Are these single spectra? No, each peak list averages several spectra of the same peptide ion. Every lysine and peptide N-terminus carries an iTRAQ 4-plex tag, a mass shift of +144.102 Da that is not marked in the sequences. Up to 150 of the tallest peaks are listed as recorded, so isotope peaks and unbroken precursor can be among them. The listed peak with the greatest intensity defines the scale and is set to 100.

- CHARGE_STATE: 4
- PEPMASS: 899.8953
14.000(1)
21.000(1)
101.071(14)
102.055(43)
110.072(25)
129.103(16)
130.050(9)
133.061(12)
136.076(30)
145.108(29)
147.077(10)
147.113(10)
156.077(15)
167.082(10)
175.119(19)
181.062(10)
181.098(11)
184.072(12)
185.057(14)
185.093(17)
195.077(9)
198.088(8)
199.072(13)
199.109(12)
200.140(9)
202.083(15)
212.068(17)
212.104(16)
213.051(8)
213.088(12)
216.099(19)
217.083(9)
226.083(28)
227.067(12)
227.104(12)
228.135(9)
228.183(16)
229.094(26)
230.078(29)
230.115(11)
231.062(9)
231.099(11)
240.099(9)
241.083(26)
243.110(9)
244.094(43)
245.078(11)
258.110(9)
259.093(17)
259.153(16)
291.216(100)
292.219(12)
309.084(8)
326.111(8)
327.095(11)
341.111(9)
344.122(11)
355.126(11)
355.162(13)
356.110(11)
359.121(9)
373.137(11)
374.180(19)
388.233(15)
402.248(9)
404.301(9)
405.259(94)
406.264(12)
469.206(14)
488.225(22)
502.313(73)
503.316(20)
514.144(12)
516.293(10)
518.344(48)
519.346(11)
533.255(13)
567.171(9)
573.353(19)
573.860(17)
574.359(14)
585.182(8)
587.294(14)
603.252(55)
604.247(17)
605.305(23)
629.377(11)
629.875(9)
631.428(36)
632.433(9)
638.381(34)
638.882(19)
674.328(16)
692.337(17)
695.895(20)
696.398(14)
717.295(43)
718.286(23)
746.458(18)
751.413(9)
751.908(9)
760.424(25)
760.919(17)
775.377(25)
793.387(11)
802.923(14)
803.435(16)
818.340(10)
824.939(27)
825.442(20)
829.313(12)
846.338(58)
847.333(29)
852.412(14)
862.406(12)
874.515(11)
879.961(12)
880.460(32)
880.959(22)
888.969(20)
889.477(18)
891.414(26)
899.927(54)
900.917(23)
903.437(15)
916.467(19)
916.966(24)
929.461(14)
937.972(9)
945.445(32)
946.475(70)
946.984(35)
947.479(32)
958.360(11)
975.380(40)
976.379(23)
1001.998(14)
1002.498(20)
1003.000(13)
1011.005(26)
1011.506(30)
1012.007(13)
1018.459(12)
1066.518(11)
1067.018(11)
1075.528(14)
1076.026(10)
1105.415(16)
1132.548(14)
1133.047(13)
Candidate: NDNDNEEENDNEEDQEEDEKQDIINK (confidence 0.99)
Modified residues: only the fixed ones; Elemental formula: C134[13C]9H222N39[15N]3O66; Calculated monoisotopic mass: 3595.5519 Da; Share of listed intensity explained: 63%; Backbone bonds with an ion: 22 of 25; Residues the ladder does not order: E8-D10, E19-K20
Assigned peaks:
* 291.216 = y1
* 405.259 = y2
* 518.344 = y3
* 631.428 = y4
* 746.458 = y5
* 874.515 = y6
* 638.381 = y8^2+
* 695.895 = y9^2+
* 760.424 = y10^2+
* 824.939 = y11^2+
* 888.969 = y12^2+
* 946.475 = y13^2+
* 1011.005 = y14^2+
* 1075.528 = y15^2+
* 1132.548 = y16^2+
* 259.153 = b1
* 374.180 = b2
* 488.225 = b3
* 603.252 = b4
* 717.295 = b5
* 846.338 = b6
* 975.380 = b7
* 388.233 = y2-NH3
* 629.377 = y8-H2O^2+
* 751.413 = y10-H2O^2+
* 751.908 = y10-NH3^2+
* 879.961 = y12-H2O^2+
* 880.460 = y12-NH3^2+
* 937.972 = y13-NH3^2+
* 1001.998 = y14-H2O^2+
* 1002.498 = y14-NH3^2+
* 1066.518 = y15-H2O^2+
* 829.313 = b6-NH3
* 958.360 = b7-NH3
* 818.340 = a6
* 200.140 = internal-IN-CO
* 202.083 = internal-DN-CO
* 216.099 = internal-NE-CO
* 217.083 = internal-ED-CO
* 226.083 = internal-NE-H2O
* 227.067 = internal-ED-H2O
* 228.135 = internal-IN
* 230.078 = internal-DN
* 230.115 = internal-QE-CO
* 231.099 = internal-EE-CO
* 240.099 = internal-QE-H2O
* 241.083 = internal-EE-H2O
* 244.094 = internal-NE
* 245.078 = internal-ED
* 258.110 = internal-QE
* 259.093 = internal-EE
* 341.111 = internal-DNE-H2O
* 344.122 = internal-NDN
* 355.126 = internal-NEE-H2O
* 359.121 = internal-DNE
* 373.137 = internal-NEE
* 402.248 = internal-EK
* 516.293 = internal-KQD
* 101.071 = immonium Q
* 102.055 = immonium E
* 145.108 = tag ion
* 292.219 = y1 isotope
* 406.264 = y2 isotope
* 519.346 = y3 isotope
* 604.247 = b4 isotope
* 629.875 = y8-H2O^2+ isotope
* 632.433 = y4 isotope
* 638.882 = y8^2+ isotope
* 696.398 = y9^2+ isotope
* 760.919 = y10^2+ isotope
* 825.442 = y11^2+ isotope
* 847.333 = b6 isotope
* 880.959 = y12-NH3^2+ isotope
* 889.477 = y12^2+ isotope
* 946.984 = y13^2+ isotope
* 947.479 = y13^2+ 2nd isotope
* 976.379 = b7 isotope
* 1003.000 = y14-NH3^2+ isotope
* 1011.506 = y14^2+ isotope
* 1012.007 = y14^2+ 2nd isotope
* 1067.018 = y15-H2O^2+ isotope
* 1076.026 = y15^2+ isotope
* 1133.047 = y16^2+ isotope

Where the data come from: Sample from Plasmodium falciparum. These are HCD spectra.